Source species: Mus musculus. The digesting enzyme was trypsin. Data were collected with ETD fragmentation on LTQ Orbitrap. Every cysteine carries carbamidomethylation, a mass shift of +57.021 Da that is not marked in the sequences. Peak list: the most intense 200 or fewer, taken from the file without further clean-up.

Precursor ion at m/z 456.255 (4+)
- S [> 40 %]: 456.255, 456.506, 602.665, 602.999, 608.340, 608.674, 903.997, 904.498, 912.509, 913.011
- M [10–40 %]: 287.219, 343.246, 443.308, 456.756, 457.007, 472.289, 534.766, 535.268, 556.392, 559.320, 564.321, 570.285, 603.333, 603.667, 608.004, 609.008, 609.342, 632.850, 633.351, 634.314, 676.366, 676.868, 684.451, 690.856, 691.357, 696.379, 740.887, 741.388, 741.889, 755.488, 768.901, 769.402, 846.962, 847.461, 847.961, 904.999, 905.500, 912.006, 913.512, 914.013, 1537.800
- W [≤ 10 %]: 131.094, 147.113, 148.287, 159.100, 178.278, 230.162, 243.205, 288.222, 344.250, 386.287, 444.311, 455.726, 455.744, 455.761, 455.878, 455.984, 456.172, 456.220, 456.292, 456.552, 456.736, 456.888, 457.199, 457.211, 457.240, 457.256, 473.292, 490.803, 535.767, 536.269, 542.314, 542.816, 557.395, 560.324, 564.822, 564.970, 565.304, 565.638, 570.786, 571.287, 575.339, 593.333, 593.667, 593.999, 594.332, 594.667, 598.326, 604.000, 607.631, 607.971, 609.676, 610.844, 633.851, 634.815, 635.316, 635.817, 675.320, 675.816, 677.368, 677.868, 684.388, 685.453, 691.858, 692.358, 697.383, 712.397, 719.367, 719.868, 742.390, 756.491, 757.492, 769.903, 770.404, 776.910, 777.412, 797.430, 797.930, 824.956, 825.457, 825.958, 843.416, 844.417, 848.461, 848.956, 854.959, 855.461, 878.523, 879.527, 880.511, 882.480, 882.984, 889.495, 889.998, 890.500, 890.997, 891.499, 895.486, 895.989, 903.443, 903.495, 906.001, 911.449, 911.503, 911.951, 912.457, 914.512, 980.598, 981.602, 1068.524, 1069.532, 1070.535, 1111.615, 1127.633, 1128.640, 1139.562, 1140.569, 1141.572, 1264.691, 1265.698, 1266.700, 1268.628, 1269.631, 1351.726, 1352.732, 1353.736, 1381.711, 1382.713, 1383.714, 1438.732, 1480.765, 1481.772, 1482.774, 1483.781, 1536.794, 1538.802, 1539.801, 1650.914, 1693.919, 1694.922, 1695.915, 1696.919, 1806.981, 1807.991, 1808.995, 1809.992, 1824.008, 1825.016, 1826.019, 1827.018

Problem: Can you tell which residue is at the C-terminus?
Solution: K = lysine.

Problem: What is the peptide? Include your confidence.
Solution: IRVGLQAQPM[Oxidation]HSELVK (99%)

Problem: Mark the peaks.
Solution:
* 131.094 = z(1)
* 147.113 = y(1)
* 230.162 = z(2)
* 287.219 = c(2)
* 288.222 = c(2) isotope
* 343.246 = z(3)
* 344.250 = z(3) isotope
* 386.287 = c(3)
* 443.308 = c(4)
* 444.311 = c(4) isotope
* 456.255 = parent^4+
* 456.506 = parent^4+ isotope
* 456.756 = parent^4+ 2nd isotope
* 457.007 = parent^4+ 3rd isotope
* 472.289 = z(4)
* 473.292 = z(4) isotope
* 490.803 = c(9)^2+
* 534.766 = z(9)^2+
* 535.268 = z(9)^2+ isotope
* 535.767 = z(9)^2+ 2nd isotope
* 536.269 = z(9)^2+ 3rd isotope
* 556.392 = c(5)
* 557.395 = c(5) isotope
* 559.320 = z(5)
* 560.324 = z(5) isotope
* 564.321 = c(10)^2+
* 564.822 = c(10)^2+ isotope
* 570.285 = z(10)^2+
* 570.786 = z(10)^2+ isotope
* 571.287 = z(10)^2+ 2nd isotope
* 575.339 = y(5)
* 608.004 = parent^3+
* 632.850 = c(11)^2+
* 633.351 = c(11)^2+ isotope
* 633.851 = c(11)^2+ 2nd isotope
* 634.314 = z(11)^2+
* 634.815 = z(11)^2+ isotope
* 635.316 = z(11)^2+ 2nd isotope
* 635.817 = z(11)^2+ 3rd isotope
* 676.366 = c(12)^2+
* 676.868 = c(12)^2+ isotope
* 677.368 = c(12)^2+ 2nd isotope
* 677.868 = c(12)^2+ 3rd isotope
* 684.451 = c(6)
* 685.453 = c(6) isotope
* 690.856 = z(12)^2+
* 691.357 = z(12)^2+ isotope
* 691.858 = z(12)^2+ 2nd isotope
* 692.358 = z(12)^2+ 3rd isotope
* 696.379 = z(6)
* 697.383 = z(6)+H
* 712.397 = y(6)
* 719.367 = z(13)^2+
* 719.868 = z(13)^2+ isotope
* 740.887 = c(13)^2+
* 741.388 = c(13)^2+ isotope
* 741.889 = c(13)^2+ 2nd isotope
* 742.390 = c(13)^2+ 3rd isotope
* 755.488 = c(7)
* 756.491 = c(7) isotope
* 757.492 = c(7) 2nd isotope
* 768.901 = z(14)^2+
* 769.402 = z(14)^2+ isotope
* 769.903 = z(14)^2+ 2nd isotope
* 770.404 = z(14)^2+ 3rd isotope
* 797.430 = c(14)^2+
* 797.930 = c(14)^2+ isotope
* 843.416 = z(7)
* 844.417 = z(7)+H
* 846.962 = c(15)^2+
* 847.461 = c(15)^2+ isotope
* 847.961 = c(15)^2+ 2nd isotope
* 848.461 = c(15)^2+ 3rd isotope
* 911.503 = parent^2+
* 980.598 = c(9)
* 981.602 = c(9) isotope
* 1068.524 = z(9)
* 1069.532 = z(9)+H
* 1070.535 = z(9)+H isotope
* 1127.633 = c(10)
* 1128.640 = c(10) isotope
* 1139.562 = z(10)
* 1140.569 = z(10)+H
* 1141.572 = z(10)+H isotope
* 1264.691 = c(11)
* 1268.628 = z(11)+H
* 1269.631 = z(11)+H isotope
* 1351.726 = c(12)
* 1381.711 = z(12)+H
* 1382.713 = z(12)+H isotope
* 1383.714 = z(12)+H 2nd isotope
* 1438.732 = z(13)+H
* 1480.765 = c(13)
* 1536.794 = z(14)
* 1537.800 = z(14)+H
* 1538.802 = z(14)+H isotope
* 1539.801 = z(14)+H 2nd isotope